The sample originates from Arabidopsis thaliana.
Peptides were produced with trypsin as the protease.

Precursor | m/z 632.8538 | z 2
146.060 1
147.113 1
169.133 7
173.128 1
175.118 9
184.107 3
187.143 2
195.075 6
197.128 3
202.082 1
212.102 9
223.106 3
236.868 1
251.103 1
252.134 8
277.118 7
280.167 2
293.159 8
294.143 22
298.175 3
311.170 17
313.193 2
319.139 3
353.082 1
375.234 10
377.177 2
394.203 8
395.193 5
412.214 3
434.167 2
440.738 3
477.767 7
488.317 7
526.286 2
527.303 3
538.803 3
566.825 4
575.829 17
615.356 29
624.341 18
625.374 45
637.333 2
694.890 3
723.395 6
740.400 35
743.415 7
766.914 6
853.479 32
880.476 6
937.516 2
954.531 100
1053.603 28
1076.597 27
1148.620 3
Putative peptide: NPVTLDHLSLR
ID confidence: very high
Not ruled out: none found
Intensity explained: 75% | Cleavages seen: 9 of 10 | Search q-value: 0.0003 | Neutral mass: 1263.693 Da
Assignments: 954.531 -> y8, 625.374 -> y5, 740.400 -> y6, 853.479 -> y7, 1053.603 -> y9, 294.143 -> b3-NH3, 624.341 -> precursor-NH3(2+), 575.829 -> y10(2+), 311.170 -> b3, 375.234 -> y3, 175.118 -> y1, 212.102 -> b2, 293.159 -> b3-H2O, 394.203 -> b4-H2O, 169.133 -> internal PV-CO, 488.317 -> y4, 477.767 -> y8(2+), 195.075 -> b2-NH3, 395.193 -> b4-NH3, 566.825 -> y10-H2O(2+), 527.303 -> y9(2+), 184.107 -> a2, 412.214 -> b4, 298.175 -> internal PVT, 197.128 -> internal PV, 526.286 -> internal PVTLD, 313.193 -> y5(2+)
Another precursor seems to contribute: GGSYSGLQAPVHQPPFVR/3 at m/z 632.99, with 202.082 -> b3, 615.356 -> y5, 743.415 -> y6, 880.476 -> y7, 1076.597 -> y9